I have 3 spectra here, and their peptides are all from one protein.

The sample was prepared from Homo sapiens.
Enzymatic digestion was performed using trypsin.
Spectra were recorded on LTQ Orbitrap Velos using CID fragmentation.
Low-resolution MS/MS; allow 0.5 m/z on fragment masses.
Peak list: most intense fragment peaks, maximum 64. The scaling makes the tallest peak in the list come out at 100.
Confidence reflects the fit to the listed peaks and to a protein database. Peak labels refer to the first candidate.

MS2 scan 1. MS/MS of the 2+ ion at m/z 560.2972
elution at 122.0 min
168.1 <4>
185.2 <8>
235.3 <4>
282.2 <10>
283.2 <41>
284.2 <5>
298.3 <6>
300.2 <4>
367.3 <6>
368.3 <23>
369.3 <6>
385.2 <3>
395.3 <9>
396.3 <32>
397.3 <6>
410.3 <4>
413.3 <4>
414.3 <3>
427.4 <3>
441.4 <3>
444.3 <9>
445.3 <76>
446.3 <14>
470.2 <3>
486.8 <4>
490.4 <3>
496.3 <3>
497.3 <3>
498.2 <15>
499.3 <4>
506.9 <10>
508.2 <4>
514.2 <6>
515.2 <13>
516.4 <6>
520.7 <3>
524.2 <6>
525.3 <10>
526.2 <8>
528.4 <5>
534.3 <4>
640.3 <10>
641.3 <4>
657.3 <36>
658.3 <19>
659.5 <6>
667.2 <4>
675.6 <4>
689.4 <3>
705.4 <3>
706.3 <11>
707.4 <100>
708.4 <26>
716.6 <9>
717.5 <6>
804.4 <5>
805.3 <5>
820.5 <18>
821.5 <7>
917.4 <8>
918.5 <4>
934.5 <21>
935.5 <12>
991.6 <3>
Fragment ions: 185.2 is y1, 282.2 is b3-H2O, 283.2 is b3-NH3, 298.3 is y2, 300.2 is b3, 385.2 is a4, 395.3 is b4-H2O, 396.3 is b4-NH3, 397.3 is b4-NH3 13C, 413.3 is b4, 445.3 is y3, 446.3 is y3 13C, 496.3 is y8 2+, 657.3 is b6-H2O, 689.4 is y5-H2O, 707.4 is y5, 708.4 is y5 13C, 804.4 is b7-H2O, 805.3 is b7-NH3, 820.5 is y6, 821.5 is y6 13C, 934.5 is y7, 991.6 is y8
Suggested sequence: QGNLFDFLR(+10) [very high]

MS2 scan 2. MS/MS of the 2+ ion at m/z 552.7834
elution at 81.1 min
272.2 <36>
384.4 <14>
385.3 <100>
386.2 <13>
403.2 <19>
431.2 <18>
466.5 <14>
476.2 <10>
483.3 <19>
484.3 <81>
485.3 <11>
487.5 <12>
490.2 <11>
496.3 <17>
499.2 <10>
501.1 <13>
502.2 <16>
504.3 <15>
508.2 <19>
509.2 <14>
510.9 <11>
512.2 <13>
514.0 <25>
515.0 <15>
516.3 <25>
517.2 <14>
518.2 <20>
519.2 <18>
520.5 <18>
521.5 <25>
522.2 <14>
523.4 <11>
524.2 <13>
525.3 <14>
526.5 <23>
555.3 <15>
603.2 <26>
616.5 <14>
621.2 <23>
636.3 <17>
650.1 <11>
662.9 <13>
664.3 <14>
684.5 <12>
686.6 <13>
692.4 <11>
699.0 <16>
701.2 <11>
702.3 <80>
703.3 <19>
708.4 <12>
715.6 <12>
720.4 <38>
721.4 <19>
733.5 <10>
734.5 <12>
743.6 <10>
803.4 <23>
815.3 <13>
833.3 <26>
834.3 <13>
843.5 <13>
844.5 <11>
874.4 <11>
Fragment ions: 272.2 is y2, 385.3 is y3, 386.2 is y3 13C, 403.2 is b4, 484.3 is y4, 485.3 is y4 13C, 555.3 is y5, 603.2 is b6-H2O, 621.2 is b6, 702.3 is y6, 703.3 is y6 13C, 720.4 is b7, 721.4 is b7 13C, 803.4 is y7, 815.3 is b8-H2O, 833.3 is b8, 834.3 is b8 13C
Suggested sequence: GDETFAVLSR(+10) [very high]

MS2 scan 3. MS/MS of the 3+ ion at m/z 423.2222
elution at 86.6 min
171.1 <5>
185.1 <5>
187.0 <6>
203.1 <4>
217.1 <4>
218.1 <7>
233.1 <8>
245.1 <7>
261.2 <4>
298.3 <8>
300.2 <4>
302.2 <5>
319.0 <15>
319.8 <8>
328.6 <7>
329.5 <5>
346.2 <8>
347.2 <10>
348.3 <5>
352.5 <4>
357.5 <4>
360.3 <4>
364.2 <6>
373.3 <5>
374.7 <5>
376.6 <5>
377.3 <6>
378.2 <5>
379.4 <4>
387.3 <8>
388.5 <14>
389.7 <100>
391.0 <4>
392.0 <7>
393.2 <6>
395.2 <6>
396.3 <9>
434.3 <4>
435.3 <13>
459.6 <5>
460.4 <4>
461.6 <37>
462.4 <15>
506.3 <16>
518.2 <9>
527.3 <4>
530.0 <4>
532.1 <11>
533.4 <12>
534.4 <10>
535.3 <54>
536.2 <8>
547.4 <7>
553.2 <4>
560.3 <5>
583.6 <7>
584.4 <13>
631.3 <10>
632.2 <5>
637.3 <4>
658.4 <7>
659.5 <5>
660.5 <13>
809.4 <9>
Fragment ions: 171.1 is a2, 185.1 is y1, 298.3 is y2, 319.0 is y5 2+, 346.2 is b3, 389.7 is y10 3+, 396.3 is y7-H2O 2+, 435.3 is y3, 461.6 is y8 2+, 506.3 is y4, 533.4 is b10-H2O 2+, 535.3 is y9 2+, 631.3 is b6, 632.2 is b6 13C, 637.3 is y5, 809.4 is y7
Suggested sequence: TPFLGDMAHIR(+10) [very high]

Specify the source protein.
5'-nucleotidase domain-containing protein 2 (NT5DC2, Q9H857).

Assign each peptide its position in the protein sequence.
GDETFAVLSR (247-256), QGNLFDFLR (336-344), TPFLGDMAHIR (510-520).

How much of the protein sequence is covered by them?
30 of 520 residues (6%).